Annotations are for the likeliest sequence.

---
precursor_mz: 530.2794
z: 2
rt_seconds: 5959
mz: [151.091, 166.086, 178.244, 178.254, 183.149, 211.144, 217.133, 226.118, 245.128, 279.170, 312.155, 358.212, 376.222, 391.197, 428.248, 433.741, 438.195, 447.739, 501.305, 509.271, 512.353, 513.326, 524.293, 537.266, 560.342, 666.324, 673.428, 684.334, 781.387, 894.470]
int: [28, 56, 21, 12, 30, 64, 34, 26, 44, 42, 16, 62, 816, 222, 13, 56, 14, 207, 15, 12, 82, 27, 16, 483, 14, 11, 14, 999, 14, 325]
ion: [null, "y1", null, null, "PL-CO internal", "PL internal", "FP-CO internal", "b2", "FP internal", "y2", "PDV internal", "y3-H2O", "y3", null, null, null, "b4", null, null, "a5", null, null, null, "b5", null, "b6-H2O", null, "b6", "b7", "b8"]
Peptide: PQPDVFPLF
Confidence in the match: almost certain, 99%
Competing matches: none
Modifications: none
Molecular formula: C53H74N10O13
Error: +0.5 ppm
Share of listed intensity explained: 81%
Bonds covered: 6 of 8
Protein's organism: Homo sapiens
Observed mass: 1058.544 Da
Order not shown by the fragments: P1-Q2, P3-D4

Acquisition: Origin (species): Homo sapiens. Sample details: material: CD34-enriched hematopoietic progenitor cells from mobilized blood; clinical group: benign (no hematological malignancy); extract: HLA class I peptides (W6/32 immunoaffinity); method: nano-LC-MS/MS, Orbitrap Fusion Lumos, CID, positive. Peptides analyzed as is, no protease digest. Ions fragmented via CID.